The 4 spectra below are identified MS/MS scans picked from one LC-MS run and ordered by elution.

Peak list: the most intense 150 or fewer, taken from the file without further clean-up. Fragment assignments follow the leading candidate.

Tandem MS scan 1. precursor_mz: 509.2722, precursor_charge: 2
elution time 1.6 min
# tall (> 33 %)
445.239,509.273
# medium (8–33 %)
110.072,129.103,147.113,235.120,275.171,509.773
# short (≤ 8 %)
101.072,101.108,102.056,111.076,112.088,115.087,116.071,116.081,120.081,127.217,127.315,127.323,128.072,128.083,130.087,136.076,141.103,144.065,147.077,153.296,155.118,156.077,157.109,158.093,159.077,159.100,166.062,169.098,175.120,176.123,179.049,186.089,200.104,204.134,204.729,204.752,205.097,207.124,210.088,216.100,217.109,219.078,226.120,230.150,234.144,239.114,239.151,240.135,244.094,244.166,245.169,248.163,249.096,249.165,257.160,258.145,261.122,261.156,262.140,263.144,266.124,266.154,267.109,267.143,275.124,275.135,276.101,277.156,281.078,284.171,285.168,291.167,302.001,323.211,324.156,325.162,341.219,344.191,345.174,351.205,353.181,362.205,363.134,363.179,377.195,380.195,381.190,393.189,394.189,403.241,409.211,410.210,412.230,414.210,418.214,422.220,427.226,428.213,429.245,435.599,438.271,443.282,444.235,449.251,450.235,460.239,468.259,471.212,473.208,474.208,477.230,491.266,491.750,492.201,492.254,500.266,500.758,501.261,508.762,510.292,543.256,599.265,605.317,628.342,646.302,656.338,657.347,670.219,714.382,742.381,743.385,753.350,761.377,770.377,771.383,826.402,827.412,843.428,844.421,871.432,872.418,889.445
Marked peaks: 147.113 y1, 248.163 y2, 362.205 y3, 285.168 b2, 414.210 b3, 543.256 b4, 656.338 b5, 770.377 b6, 871.432 b7, 129.103 y1-18, 130.087 y1-17, 230.150 y2-18, 344.191 y3-18, 345.174 y3-17, 843.428 y7-18, 422.220 y7-18^2+, 753.350 b6-17, 628.342 a5, 500.266 p-18^2+, 500.758 p-17^2+, 509.273 p^2+, 101.072 Q immonium, 101.108 K immonium, 102.056 E immonium, 112.088 R-17 immonium, 249.165 y2 isotope, 501.261 p-17^2+ isotope, 509.773 p^2+ isotope, 657.347 b5 isotope, 771.383 b6 isotope
Sequence: RQEELNTK
Posterior probability: 98%

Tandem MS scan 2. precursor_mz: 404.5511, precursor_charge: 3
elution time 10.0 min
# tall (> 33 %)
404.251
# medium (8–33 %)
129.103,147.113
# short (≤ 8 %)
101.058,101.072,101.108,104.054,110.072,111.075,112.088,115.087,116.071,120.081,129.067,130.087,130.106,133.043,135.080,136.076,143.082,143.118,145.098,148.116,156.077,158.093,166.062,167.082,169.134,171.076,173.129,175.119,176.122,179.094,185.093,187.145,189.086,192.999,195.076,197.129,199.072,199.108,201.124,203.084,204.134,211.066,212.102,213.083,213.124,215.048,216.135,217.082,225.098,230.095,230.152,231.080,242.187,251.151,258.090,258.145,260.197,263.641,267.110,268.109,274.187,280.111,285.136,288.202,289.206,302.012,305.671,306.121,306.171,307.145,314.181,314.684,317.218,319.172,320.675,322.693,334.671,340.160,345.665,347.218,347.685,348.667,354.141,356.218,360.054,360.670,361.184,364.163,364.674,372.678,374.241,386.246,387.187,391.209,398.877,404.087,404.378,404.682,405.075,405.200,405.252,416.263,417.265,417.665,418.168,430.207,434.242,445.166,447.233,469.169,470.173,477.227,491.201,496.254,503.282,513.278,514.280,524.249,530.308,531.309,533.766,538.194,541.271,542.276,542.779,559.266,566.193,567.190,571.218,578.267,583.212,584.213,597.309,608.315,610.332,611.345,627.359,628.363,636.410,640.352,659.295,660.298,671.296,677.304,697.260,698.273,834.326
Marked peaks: 147.113 y1, 260.197 y2, 374.241 y3, 503.282 y4, 320.675 y5^2+, 434.242 y7^2+, 542.276 y9^2+, 230.152 b2, 129.103 y1-18, 130.087 y1-17, 242.187 y2-18, 533.766 y9-17^2+, 213.124 b2-17, 101.108 a1, 398.877 p-17^3+, 110.072 H immonium, 111.075 H immonium isotope, 130.106 y1-18 isotope, 148.116 y1 isotope, 542.779 y9^2+ isotope
Sequence: KTDLNHENLK
Posterior probability: 99%

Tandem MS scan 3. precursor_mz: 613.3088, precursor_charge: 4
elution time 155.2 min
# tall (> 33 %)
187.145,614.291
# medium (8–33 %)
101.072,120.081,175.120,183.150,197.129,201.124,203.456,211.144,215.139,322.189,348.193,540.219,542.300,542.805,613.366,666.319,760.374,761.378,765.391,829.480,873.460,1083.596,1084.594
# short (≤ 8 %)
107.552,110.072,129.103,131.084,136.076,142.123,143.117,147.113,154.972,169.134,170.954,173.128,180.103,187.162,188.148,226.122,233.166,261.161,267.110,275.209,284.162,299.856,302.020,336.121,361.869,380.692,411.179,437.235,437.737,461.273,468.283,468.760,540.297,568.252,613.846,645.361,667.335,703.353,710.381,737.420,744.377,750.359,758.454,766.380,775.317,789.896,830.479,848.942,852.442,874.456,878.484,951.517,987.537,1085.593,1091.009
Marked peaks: 175.120 y1, 540.297 y4, 703.353 y5, 760.374 y6, 380.692 y6^2+, 873.460 y7, 437.235 y7^2+, 1083.596 y9, 542.300 y9^2+, 361.869 y9^3+, 848.942 y16^2+, 215.139 b2, 197.129 b2-18, 284.162 b3-18, 187.145 a2, 173.128 int. IS-28, 183.150 int. PL-28, 201.124 int. IS, 211.144 int. PL, 267.110 int. HE, 411.179 int. SWH, 540.219 int. SWHE, 110.072 H immonium, 136.076 Y immonium, 188.148 a2 isotope, 437.737 y7^2+ isotope, 542.805 y9^2+ isotope, 761.378 y6 isotope, 874.456 y7 isotope, 1084.594 y9 isotope, 1085.593 y9 2nd isotope
Sequence: TISWHEPLSDGGSPILGYHVER
Posterior probability: 90%

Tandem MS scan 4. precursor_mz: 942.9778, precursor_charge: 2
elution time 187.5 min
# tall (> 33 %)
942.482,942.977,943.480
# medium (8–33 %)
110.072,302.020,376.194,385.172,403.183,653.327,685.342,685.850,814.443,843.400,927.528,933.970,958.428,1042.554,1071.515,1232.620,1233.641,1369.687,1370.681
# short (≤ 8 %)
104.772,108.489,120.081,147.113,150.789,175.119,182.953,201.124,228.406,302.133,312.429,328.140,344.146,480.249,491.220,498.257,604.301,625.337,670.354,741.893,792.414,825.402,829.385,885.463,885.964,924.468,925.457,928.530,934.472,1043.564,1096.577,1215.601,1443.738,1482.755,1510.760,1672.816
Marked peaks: 175.119 y1, 376.194 y4, 491.220 y5, 604.301 y6, 814.443 y8, 927.528 y9, 1042.554 y10, 1232.620 y11, 1369.687 y12, 685.342 y12^2+, 1482.755 y13, 741.893 y13^2+, 792.414 y14^2+, 885.463 y16^2+, 302.133 b3, 403.183 b4, 653.327 b6, 843.400 b7, 958.428 b8, 1071.515 b9, 1215.601 y11-17, 385.172 b4-18, 498.257 b5-18, 933.970 p-18^2+, 942.977 p^2+, 201.124 int. VT, 328.140 int. HW[+3.9949], 110.072 H immonium, 685.850 y12^2+ isotope, 885.964 y16^2+ isotope, 928.530 y9 isotope, 934.472 p-18^2+ isotope, 943.480 p^2+ isotope, 1043.564 y10 isotope, 1370.681 y12 isotope
Sequence: DSVTLHW[+3.9949]DLPLIDGGSR
Posterior probability: 90%

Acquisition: organism=Homo sapiens. The sample: run type: pooled QC; method: Q Exactive HF-X, label-free data-dependent acquisition, unfractionated. The peptides come from proteins digested with trypsin. Precursors were fragmented using HCD.